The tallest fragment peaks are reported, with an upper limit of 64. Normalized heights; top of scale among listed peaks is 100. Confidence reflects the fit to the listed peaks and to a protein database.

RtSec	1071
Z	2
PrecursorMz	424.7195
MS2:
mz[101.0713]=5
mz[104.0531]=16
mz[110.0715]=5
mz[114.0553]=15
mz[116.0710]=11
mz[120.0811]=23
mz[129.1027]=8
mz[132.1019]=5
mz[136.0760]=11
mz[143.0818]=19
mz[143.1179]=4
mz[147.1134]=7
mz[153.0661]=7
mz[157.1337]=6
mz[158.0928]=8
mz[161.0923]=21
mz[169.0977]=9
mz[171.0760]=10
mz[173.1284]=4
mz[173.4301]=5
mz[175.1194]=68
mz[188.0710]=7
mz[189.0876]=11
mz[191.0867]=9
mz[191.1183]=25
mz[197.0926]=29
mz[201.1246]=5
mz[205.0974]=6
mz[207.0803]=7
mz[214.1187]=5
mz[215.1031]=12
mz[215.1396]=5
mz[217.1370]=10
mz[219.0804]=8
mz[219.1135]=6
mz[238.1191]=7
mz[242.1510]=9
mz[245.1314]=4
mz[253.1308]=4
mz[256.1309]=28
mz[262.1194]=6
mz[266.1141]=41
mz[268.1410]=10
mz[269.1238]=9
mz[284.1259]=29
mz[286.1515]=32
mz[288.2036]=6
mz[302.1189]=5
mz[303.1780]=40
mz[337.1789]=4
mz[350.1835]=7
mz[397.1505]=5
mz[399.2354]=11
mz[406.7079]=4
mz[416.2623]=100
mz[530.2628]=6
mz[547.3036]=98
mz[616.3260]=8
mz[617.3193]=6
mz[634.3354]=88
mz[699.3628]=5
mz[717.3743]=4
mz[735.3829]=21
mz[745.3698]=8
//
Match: (+42.01)-ATSMIQR
Confidence in the match: secure, 99%
Alternative assignments: none found
Modifications: acetylation on the N-terminus
Elemental formula: C34H61N11O12S
Matched intensity: 66%
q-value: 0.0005
Order not shown by the fragments: none
Peak annotations:
mz,ion
101.07,immonium Q
104.05,immonium M
114.06,b1
158.09,y1-NH3
161.09,internal TS-CO
171.08,internal TS-H2O
175.12,y1
189.09,internal TS
191.09,internal SM-CO
197.09,b2-H2O
215.10,b2
217.14,internal MI-CO
219.08,internal SM
242.15,internal IQ
245.13,internal MI
284.13,b3-H2O
286.15,y2-NH3
303.18,y2
399.24,y3-NH3
416.26,y3
547.30,y4
616.33,y5-H2O
634.34,y5
717.37,y6-H2O
735.38,y6

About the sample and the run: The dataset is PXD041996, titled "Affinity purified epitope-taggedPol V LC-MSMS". Sampled organism(s): Arabidopsis thaliana. RNA polymerase V was affinity purified from an Arabidopsis thaliana T87 cell line stably expressing FLAG-tagged NRPE1 and analysed by LC-MS/MS to confirm its subunit composition, supporting a cryo-EM structure of the Pol V elongation complex bound to KTF1. A single run was acquired. Experimental condition: strain: T87 cell line; material: cultured cells; genotype: stably expressing 3xFLAG-10xHis-NRPE1 and GFP; extract: anti-FLAG affinity purified Pol V complex; medium: JPL3 medium. Protease for the digest: trypsin. Tandem mass spectra were obtained on Q Exactive by means of HCD fragmentation.